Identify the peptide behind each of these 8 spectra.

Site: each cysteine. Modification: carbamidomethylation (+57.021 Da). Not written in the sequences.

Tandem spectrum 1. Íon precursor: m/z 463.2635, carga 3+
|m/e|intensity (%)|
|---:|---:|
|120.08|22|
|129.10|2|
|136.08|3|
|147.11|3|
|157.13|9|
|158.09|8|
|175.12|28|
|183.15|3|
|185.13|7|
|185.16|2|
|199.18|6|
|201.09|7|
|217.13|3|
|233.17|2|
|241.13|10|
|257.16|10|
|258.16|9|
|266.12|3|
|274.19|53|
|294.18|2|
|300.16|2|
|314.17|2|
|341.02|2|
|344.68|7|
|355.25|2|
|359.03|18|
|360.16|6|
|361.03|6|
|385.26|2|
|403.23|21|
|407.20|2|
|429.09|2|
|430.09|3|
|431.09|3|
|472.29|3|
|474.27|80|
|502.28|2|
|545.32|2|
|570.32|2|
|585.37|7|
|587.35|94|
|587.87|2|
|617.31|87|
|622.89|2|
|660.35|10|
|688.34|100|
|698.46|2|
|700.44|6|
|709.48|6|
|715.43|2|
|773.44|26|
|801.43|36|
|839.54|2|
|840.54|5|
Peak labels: 175.12 (y1 +R), 274.19 (y2 +V), 403.23 (y3 +E), 474.27 (y4 +A), 587.35 (y5 +L), 294.18 (y5^2), 700.44 (y6 +I), 258.16 (b2 +TR), 502.28 (b4 +PF), 617.31 (b5 +D), 688.34 (b6 +A), 344.68 (b6^2), 801.43 (b7 +I), 158.09 (y1-NH3), 257.16 (y2-NH3), 570.32 (y5-NH3), 241.13 (b2-NH3), 660.35 (a6), 773.44 (a7), 157.13 (internal AI-CO), 185.13 (internal AI), 201.09 (internal AE), 300.16 (internal DAI), 314.17 (internal LAE), 360.16 (internal PFD), 120.08 (imm(F))
Proposed peptide: TRPFDAILAEVR
Match confidence: almost certain, 99%

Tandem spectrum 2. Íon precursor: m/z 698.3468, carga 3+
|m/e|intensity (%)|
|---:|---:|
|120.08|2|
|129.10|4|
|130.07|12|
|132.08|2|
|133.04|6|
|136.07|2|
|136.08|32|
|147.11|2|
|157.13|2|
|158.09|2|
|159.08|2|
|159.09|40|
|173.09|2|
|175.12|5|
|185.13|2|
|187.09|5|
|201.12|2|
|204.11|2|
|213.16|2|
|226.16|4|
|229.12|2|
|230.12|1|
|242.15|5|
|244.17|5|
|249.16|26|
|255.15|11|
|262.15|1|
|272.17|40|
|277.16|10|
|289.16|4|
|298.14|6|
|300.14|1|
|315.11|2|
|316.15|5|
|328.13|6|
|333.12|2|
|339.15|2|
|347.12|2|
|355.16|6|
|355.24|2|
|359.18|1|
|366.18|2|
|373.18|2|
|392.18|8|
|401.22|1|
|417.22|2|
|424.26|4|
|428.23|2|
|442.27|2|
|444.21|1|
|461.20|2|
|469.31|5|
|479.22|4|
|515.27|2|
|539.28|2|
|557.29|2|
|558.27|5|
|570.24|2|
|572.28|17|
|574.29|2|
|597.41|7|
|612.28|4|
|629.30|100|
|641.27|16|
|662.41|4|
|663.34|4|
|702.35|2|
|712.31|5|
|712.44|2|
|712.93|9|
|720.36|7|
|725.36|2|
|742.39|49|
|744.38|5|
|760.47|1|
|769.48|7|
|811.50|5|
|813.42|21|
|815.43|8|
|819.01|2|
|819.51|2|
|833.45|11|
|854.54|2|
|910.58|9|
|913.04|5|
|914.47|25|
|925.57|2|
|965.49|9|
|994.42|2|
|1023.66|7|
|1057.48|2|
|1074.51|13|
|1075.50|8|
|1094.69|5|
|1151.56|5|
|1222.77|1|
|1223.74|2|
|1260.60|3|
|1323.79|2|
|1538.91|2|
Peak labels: 175.12 (y1 +R), 272.17 (y2 +P), 401.22 (y3 +E), 572.28 (y5 +GN), 629.30 (y6 +G), 742.39 (y7 +L), 813.42 (y8 +A), 914.47 (y9 +T), 1074.51 (y10 +C), 1260.60 (y11 +W), 965.49 (y18^2), 277.16 (b2 +YL), 392.18 (b3 +D), 479.22 (b4 +S), 663.34 (b6 +LA), 720.36 (b7 +G), 833.45 (b8 +L), 158.09 (y1-NH3), 255.15 (y2-NH3), 612.28 (y6-NH3), 725.36 (y7-NH3), 1057.48 (y10-NH3), 461.20 (b4-H2O), 574.29 (b5-H2O), 702.35 (b7-H2O), 815.43 (b8-H2O), 249.16 (a2), 157.13 (internal LA-CO), 173.09 (internal TA), 185.13 (internal LA), 201.12 (internal SL), 229.12 (internal LD), 242.15 (internal LAG), 298.14 (internal LDS-H2O), 315.11 (internal CTA-H2O), 316.15 (internal LDS), 333.12 (internal CTA), 347.12 (internal WC), 355.24 (internal LAGL), 428.23 (internal AGLW), 133.04 (imm(C(cam))), 136.08 (imm(Y)), 159.09 (imm(W))
Proposed peptide: YLDSLAGLWCTALGGNEPR
Match confidence: almost certain, 99%

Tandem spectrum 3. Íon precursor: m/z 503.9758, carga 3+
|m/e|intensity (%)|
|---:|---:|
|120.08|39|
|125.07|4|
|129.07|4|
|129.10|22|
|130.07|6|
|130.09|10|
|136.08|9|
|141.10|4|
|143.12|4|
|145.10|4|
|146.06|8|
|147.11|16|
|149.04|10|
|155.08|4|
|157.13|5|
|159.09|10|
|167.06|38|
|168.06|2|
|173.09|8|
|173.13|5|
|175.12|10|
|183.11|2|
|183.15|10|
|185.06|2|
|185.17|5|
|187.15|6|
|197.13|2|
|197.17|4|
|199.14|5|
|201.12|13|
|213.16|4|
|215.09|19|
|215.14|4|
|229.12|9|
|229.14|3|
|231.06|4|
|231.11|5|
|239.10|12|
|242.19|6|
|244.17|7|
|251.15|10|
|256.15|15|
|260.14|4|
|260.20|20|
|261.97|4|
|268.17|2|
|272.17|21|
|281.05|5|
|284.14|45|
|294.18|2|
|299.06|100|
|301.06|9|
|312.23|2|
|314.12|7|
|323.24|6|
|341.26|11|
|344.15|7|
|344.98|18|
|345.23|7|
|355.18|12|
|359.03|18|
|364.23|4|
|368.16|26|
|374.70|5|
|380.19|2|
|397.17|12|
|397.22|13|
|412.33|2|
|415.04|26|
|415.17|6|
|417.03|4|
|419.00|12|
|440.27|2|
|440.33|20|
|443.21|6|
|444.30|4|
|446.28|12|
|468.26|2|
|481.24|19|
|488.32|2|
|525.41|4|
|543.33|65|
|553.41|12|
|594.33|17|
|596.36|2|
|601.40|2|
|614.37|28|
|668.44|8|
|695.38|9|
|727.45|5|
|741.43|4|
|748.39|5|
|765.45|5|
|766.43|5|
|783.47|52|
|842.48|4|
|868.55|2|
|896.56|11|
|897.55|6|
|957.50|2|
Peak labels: 147.11 (y1 +K), 260.20 (y2 +I), 446.28 (y3 +W), 543.33 (y4 +P), 272.17 (y4^2), 614.37 (y5 +A), 727.45 (y6 +L), 364.23 (y6^2), 842.48 (y7 +D), 957.50 (y8 +D), 242.19 (b2 +KL), 341.26 (b3 +V), 440.33 (b4 +V), 553.41 (b5 +L), 668.44 (b6 +D), 783.47 (b7 +D), 896.56 (b8 +L), 129.10 (y1-H2O), 130.09 (y1-NH3), 323.24 (b3-H2O), 765.45 (b7-H2O), 440.27 (b8-NH3^2), 412.33 (a4), 868.55 (a8), 312.23 (internal LVV), 344.15 (internal LDD), 355.18 (internal APW), 443.21 (internal VLDD), 159.09 (imm(W))
Proposed peptide: KLVVLDDLAPWIK
Match confidence: almost certain, 99%

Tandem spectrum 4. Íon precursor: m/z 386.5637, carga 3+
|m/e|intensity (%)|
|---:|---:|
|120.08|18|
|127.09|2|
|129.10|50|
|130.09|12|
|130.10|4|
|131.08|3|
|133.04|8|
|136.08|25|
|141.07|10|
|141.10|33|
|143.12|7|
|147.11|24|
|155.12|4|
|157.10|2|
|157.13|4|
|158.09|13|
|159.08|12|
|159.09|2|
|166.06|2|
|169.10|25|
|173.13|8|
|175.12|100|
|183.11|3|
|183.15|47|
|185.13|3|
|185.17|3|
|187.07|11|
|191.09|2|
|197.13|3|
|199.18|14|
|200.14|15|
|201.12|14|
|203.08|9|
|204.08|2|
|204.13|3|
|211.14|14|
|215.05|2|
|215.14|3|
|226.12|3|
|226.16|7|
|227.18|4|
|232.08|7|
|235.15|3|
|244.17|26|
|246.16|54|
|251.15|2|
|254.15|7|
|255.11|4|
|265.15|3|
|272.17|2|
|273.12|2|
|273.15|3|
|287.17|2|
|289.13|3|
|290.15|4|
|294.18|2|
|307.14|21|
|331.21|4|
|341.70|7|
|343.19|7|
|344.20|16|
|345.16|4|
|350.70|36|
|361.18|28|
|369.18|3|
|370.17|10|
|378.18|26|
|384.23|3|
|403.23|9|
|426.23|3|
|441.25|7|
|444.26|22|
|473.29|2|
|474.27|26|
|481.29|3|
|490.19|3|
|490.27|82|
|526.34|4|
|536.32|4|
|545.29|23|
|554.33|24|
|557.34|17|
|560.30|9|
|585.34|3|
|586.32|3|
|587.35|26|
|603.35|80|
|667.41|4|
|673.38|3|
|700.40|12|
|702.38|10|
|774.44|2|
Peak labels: 147.11 (y1 +K), 307.14 (y2 +C), 378.18 (y3 +A), 287.17 (b3 +KSA), 344.20 (b4 +G), 441.25 (b5 +P), 554.33 (b6 +L), 667.41 (b7 +I), 129.10 (y1-H2O), 130.09 (y1-NH3), 289.13 (y2-H2O), 700.40 (y6-NH3), 350.70 (y6-NH3^2), 536.32 (b6-H2O), 526.34 (a6), 133.04 (imm(C(cam)))
Proposed peptide: KSAGPLIIACK
Match confidence: almost certain, 98%

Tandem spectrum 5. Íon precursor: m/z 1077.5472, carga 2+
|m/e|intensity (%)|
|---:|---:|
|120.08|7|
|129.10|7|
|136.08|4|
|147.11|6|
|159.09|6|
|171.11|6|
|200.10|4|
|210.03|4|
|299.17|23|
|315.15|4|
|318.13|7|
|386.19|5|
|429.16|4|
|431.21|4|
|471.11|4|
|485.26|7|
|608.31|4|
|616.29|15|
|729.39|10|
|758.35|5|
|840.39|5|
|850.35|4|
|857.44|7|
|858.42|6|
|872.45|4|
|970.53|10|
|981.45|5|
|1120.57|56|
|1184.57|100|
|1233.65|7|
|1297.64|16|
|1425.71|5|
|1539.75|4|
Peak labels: 147.11 (y1 +K), 608.31 (y6), 1184.57 (y12), 1297.64 (y13 +I), 1425.71 (y14 +Q), 171.11 (b2 +VA), 299.17 (b3 +Q), 485.26 (b4 +W), 616.29 (b5 +M), 729.39 (b6 +L), 857.44 (b7 +Q), 970.53 (b8 +I), 129.10 (y1-H2O), 840.39 (y8-H2O), 1120.57 (y12-CH4SO), 1233.65 (y13-CH4SO), 200.10 (internal AQ), 315.15 (internal QW), 318.13 (internal WM), 386.19 (internal AQW), 431.21 (internal WML), 136.08 (imm(Y)), 159.09 (imm(W))
Proposed peptide: VAQWMLQIPGATSYM(ox)GSIGK
Match confidence: highly likely, 90%

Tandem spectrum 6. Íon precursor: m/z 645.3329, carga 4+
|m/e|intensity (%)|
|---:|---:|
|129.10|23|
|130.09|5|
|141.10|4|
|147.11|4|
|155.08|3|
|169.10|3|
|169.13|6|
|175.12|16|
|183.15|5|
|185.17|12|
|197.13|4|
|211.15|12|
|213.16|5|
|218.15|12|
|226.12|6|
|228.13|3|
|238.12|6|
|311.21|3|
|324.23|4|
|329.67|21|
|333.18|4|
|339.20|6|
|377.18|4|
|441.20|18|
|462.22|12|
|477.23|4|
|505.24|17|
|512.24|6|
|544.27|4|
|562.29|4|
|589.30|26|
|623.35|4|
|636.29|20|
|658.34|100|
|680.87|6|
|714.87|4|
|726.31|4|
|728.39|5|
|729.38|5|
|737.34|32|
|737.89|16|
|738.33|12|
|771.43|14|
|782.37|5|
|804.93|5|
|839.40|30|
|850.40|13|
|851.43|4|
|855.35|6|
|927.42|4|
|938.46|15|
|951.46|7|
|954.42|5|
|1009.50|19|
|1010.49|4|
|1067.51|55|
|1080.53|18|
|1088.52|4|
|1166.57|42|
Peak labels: 175.12 (y1 +R), 377.18 (y3 +SD), 505.24 (y4 +Q), 636.29 (y5 +M), 850.40 (y7 +LT), 951.46 (y8 +T), 623.35 (b11^2), 544.27 (y10-H2O^2), 218.15 (b4-NH3^2), 728.39 (b13-H2O^2)
Proposed peptide: KPILLIHGEEDNNPGTLTMQSDR
Match confidence: highly likely, 90%

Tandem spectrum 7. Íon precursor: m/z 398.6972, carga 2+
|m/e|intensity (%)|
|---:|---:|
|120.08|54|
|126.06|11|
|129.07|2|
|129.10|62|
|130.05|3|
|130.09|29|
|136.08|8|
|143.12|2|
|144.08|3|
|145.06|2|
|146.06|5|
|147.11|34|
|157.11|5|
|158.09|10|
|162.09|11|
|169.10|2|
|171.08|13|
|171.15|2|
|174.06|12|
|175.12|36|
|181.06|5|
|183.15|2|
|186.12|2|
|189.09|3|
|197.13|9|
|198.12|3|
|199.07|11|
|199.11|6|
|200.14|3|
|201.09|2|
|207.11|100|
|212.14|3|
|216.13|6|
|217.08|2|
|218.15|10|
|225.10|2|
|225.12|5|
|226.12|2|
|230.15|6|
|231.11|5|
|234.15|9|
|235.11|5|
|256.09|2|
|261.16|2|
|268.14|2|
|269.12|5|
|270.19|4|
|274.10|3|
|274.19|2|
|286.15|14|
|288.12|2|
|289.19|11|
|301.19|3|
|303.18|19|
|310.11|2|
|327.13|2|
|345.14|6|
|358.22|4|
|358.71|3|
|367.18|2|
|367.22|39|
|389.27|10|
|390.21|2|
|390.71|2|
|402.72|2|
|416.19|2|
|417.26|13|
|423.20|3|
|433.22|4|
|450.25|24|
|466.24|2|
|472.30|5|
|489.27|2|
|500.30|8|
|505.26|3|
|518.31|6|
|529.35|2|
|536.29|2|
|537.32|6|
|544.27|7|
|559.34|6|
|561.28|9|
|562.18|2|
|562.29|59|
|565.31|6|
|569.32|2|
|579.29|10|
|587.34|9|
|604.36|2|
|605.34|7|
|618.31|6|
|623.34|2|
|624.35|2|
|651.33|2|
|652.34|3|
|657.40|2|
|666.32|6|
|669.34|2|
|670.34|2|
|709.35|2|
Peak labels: 147.11 (y1 +K), 218.15 (y2 +A), 289.19 (y3 +A), 505.26 (y5 +SE), 562.29 (y6 +G), 709.35 (y7 +F), 235.11 (b2 +SF), 129.10 (y1-H2O), 130.09 (y1-NH3), 200.14 (y2-H2O), 544.27 (y6-H2O), 207.11 (a2), 256.09 (internal GSE-H2O), 274.10 (internal GSE), 288.12 (internal SEA), 345.14 (internal GSEA), 120.08 (imm(F))
Proposed peptide: SFGSEAAK
Match confidence: almost certain, 99%

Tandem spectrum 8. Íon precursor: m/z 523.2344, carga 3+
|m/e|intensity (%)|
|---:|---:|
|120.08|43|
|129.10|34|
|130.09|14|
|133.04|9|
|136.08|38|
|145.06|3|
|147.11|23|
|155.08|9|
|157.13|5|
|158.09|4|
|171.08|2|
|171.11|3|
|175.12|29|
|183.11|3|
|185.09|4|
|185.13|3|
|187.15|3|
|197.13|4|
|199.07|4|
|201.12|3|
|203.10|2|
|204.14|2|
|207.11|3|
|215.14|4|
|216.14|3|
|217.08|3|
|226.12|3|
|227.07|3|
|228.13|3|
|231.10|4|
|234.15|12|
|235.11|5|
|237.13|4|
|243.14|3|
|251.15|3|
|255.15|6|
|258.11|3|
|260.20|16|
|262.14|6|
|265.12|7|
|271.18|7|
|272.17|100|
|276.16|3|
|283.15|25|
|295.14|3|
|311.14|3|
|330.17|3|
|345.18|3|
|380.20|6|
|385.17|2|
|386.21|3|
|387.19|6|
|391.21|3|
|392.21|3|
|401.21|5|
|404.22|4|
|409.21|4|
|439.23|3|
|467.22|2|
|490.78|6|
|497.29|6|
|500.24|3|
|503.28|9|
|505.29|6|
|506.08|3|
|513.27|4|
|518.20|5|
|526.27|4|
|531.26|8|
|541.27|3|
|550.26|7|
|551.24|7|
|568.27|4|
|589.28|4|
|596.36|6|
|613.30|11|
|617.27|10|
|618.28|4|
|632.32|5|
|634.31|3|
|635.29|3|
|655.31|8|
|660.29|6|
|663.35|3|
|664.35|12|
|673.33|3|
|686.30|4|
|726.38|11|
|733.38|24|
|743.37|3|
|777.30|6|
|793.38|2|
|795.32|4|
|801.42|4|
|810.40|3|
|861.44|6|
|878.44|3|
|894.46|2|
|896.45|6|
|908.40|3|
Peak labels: 175.12 (y1 +R), 272.17 (y2 +P), 531.26 (y5 +SGD), 660.29 (y6 +E), 387.19 (y7^2 +L), 635.29 (b6), 795.32 (b7 +C), 908.40 (b8 +L), 158.09 (y1-NH3), 255.15 (y2-NH3), 227.07 (b2-H2O), 518.20 (b5-H2O), 617.27 (b6-H2O), 777.30 (b7-H2O), 217.08 (a2), 330.17 (internal LES), 391.21 (internal PHGV), 551.24 (internal PHGVC), 133.04 (imm(C(cam)))
Proposed peptide: EDPHGVCLESGDPR
Match confidence: highly likely, 90%

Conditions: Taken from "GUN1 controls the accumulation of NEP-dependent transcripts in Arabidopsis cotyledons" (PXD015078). The biological material was derived from Arabidopsis thaliana. Protease: trypsin. Analysis was carried out on Q Exactive.